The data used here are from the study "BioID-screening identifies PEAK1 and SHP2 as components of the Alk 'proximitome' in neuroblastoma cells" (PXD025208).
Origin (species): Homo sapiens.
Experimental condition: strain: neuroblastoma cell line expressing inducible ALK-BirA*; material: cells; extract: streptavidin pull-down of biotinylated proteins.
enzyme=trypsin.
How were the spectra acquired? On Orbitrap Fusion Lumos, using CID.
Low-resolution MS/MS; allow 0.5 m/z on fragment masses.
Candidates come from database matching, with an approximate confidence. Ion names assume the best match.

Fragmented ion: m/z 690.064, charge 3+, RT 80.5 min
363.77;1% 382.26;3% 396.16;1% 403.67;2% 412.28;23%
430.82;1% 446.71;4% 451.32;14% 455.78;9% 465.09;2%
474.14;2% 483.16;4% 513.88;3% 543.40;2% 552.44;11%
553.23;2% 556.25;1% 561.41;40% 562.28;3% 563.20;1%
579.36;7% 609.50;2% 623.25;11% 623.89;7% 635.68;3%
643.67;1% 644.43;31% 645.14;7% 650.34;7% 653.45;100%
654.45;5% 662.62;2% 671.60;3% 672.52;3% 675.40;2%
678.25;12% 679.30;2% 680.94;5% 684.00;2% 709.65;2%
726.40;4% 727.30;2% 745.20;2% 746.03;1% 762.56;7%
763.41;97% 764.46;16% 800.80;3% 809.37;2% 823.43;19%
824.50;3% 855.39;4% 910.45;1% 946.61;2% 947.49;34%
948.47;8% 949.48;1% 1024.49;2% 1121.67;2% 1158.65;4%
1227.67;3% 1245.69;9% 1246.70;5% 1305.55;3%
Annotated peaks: y9(2+) (653.45), b4 (763.41), y7(2+) (561.41), b6 (947.49), y9-H2O(2+) (644.43), y4(2+) (412.28), y4 (823.43), b4 M+1 (764.46), y1 (451.32), b9(2+) (623.25), y7-H2O(2+) (552.44), y5(2+) (455.78), b9 (1245.69), b6 M+1 (948.47), b3 (650.34), y2 (579.36), b9 M+1 (1246.70), y3 (726.40), b8 (1158.65), y9 (1305.55), b9-H2O (1227.67), y4 M+1 (824.50), b7-H2O(2+) (513.88), b12(2+) (809.37), y6 (1024.49), y3 M+1 (727.30)
Match: [TMTpro]-MTLIPSPNSPFQK[TMTpro]
Chance of being right: 0.99
PTMs: a TMTpro tag on the N-terminus and a TMTpro tag on K13; Calculated monoisotopic mass: 2067.1684 Da; Matched intensity: 81%; Bonds covered: 9 of 12; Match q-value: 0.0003; Protein match: Tetratricopeptide repeat protein 28 (TTC28, Q96AY4); Precursor neutral mass: 2067.170 Da; Residues whose order the peaks leave open: M1-L3, P5-S6